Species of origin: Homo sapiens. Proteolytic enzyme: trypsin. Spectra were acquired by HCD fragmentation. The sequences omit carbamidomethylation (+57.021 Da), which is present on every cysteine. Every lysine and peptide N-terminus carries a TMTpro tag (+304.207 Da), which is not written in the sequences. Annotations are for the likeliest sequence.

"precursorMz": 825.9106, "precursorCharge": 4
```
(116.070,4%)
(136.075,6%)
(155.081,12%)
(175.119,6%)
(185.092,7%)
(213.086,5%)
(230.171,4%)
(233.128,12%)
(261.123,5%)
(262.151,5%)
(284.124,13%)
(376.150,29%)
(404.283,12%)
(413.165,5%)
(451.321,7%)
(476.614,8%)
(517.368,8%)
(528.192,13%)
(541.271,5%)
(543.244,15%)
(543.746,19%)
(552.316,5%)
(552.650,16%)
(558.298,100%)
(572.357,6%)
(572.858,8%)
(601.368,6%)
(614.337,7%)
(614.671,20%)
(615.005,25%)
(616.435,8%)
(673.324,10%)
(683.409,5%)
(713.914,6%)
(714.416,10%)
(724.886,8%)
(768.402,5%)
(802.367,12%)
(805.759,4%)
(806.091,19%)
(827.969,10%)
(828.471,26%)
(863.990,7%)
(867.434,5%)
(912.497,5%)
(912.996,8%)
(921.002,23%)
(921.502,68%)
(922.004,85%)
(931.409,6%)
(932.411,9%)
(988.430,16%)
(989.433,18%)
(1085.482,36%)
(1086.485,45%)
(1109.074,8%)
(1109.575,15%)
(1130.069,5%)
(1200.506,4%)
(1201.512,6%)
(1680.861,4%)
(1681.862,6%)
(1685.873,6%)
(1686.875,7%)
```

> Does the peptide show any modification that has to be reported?
None to report.

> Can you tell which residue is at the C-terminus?
R, that is, arginine.

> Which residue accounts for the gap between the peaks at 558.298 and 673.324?
For a gap of 115.026, the match is aspartate (D), with residue mass 115.027.

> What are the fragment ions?
175.12	y1+ +R
262.15	y2+ +S
558.30	y5+ +PAQ
673.32	y6+ +D
802.37	y7+ +E
931.41	y8+ +E
988.43	y9+ +G
1085.48	y10+ +P
543.24	y10++
1200.51	y11+ +D
404.28	b1+ +V
517.37	b2+ +L
616.44	b3+ +V
572.36	b7++
713.91	b10++ +GPE
827.97	b12++ +LD
552.32	b12+++
921.00	b14++ +AD
614.34	b14+++
541.27	y5-NH3+
284.12	internal GPE
376.15	internal DPY
413.17	internal PGEE
528.19	internal PGEED
136.08	imm Y
543.75	y10++ iso1
989.43	y9+ iso1
1086.49	y10+ iso1
1201.51	y11+ iso1

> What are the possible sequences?
VLVHRPHGPELDADPYDPGEEDPAQSR - near certain, 99%

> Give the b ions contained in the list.
b1, b2, b3, b7, b10, b12 and b14.